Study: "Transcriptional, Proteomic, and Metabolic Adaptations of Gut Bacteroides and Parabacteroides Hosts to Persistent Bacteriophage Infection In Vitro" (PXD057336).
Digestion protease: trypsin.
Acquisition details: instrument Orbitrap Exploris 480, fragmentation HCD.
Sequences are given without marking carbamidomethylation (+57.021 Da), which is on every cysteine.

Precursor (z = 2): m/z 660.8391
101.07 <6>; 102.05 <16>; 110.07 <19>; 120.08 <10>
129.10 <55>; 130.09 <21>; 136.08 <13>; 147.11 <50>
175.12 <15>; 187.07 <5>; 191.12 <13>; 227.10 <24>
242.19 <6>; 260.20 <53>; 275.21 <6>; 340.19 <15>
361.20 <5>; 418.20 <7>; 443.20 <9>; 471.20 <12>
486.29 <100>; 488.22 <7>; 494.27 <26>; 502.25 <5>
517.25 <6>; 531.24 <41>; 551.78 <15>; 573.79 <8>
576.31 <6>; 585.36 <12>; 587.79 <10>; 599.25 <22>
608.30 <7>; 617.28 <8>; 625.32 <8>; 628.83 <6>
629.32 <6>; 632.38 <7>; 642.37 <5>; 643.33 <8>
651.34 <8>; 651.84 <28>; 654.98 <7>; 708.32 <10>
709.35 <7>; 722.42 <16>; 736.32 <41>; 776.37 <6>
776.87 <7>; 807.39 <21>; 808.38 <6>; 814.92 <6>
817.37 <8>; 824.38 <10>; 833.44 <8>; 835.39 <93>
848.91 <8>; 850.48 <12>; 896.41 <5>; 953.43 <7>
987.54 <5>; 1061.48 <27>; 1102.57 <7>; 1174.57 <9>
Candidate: AFDHQHVPEIK
Match probability: 0.99
Modifications: none
Theoretical neutral mass: 1319.6622 Da
Error: +1.1 ppm
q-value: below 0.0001
Residues the ladder does not order: P8-E9
Peak assignments:
101.07 <6> <Imm-Q>; 102.05 <16> <Imm-E>; 110.07 <19> <Imm-H>; 120.08 <10> <Imm-F>
129.10 <55> <y1-H2O+>; 130.09 <21> <y1-NH3+>; 136.08 <13> <?>; 147.11 <50> <y1+>
175.12 <15> <?>; 187.07 <5> <?>; 191.12 <13> <a2+>; 227.10 <24> <int. PE>
242.19 <6> <y2-H2O+>; 260.20 <53> <y2+>; 275.21 <6> <?>; 340.19 <15> <int. PEI>
361.20 <5> <?>; 418.20 <7> <b7++>; 443.20 <9> <a4+>; 471.20 <12> <b4+>
486.29 <100> <y4+>; 488.22 <7> <?>; 494.27 <26> <y8++>; 502.25 <5> <int. HQHV>
517.25 <6> <?>; 531.24 <41> <b9++>; 551.78 <15> <y9++>; 573.79 <8> <?>
576.31 <6> <?>; 585.36 <12> <y5+>; 587.79 <10> <b10++>; 599.25 <22> <b5+>
608.30 <7> <?>; 617.28 <8> <?>; 625.32 <8> <y10++>; 628.83 <6> <?>
629.32 <6> <?>; 632.38 <7> <?>; 642.37 <5> <?>; 643.33 <8> <?>
651.34 <8> <?>; 651.84 <28> <p-H2O++>; 654.98 <7> <?>; 708.32 <10> <a6+>
709.35 <7> <?>; 722.42 <16> <y6+>; 736.32 <41> <b6+>; 776.37 <6> <?>
776.87 <7> <?>; 807.39 <21> <a7+>; 808.38 <6> <?>; 814.92 <6> <?>
817.37 <8> <b7-H2O+>; 824.38 <10> <?>; 833.44 <8> <y7-NH3+>; 835.39 <93> <b7+>
848.91 <8> <?>; 850.48 <12> <y7+>; 896.41 <5> <?>; 953.43 <7> <?>
987.54 <5> <y8+>; 1061.48 <27> <b9+>; 1102.57 <7> <y9+>; 1174.57 <9> <b10+>